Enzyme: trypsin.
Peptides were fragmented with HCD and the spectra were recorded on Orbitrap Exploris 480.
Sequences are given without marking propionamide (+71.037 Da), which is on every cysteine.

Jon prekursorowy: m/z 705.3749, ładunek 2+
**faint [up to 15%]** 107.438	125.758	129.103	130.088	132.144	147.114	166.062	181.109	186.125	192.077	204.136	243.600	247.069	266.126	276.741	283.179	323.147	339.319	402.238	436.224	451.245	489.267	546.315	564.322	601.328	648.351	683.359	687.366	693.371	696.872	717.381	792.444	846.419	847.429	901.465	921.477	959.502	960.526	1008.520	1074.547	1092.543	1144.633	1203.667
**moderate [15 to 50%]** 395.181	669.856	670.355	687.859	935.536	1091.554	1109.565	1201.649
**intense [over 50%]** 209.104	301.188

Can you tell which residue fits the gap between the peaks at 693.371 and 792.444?
A residue mass of 99.068, that of valine (V), matches the observed gap of 99.073.

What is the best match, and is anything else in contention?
{"AHGGKIEVESTPGK": "secure, 99%"}

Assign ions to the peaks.
m/z 147.114: y(1) +K
m/z 204.136: y(2) +G
m/z 301.188: y(3) +P
m/z 402.238: y(4) +T
m/z 489.267: y(5) +S
m/z 717.381: y(7) +VE
m/z 846.419: y(8) +E
m/z 959.502: y(9) +I
m/z 1144.633: y(11) +GK
m/z 1201.649: y(12) +G
m/z 601.328: y(12)^2
m/z 669.856: y(13)^2 +H
m/z 209.104: b(2) +AH
m/z 266.126: b(3) +G
m/z 323.147: b(4) +G
m/z 451.245: b(5) +K
m/z 564.322: b(6) +I
m/z 693.371: b(7) +E
m/z 792.444: b(8) +V
m/z 921.477: b(9) +E
m/z 1008.520: b(10) +S
m/z 1109.565: b(11) +T
m/z 129.103: y(1)-H2O
m/z 130.088: y(1)-NH3
m/z 186.125: y(2)-H2O
m/z 283.179: y(3)-H2O
m/z 546.315: b(6)-H2O
m/z 1091.554: b(11)-H2O
m/z 1092.543: b(11)-NH3
m/z 181.109: a(2)
m/z 696.872: prec-NH3^2
m/z 670.355: y(13)^2 13C

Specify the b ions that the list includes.
b2, b3, b4, b5, b6, b7, b8, b9, b10 and b11.

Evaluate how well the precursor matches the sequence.
The error is +3.0 ppm, given a calculated m/z of 705.3728.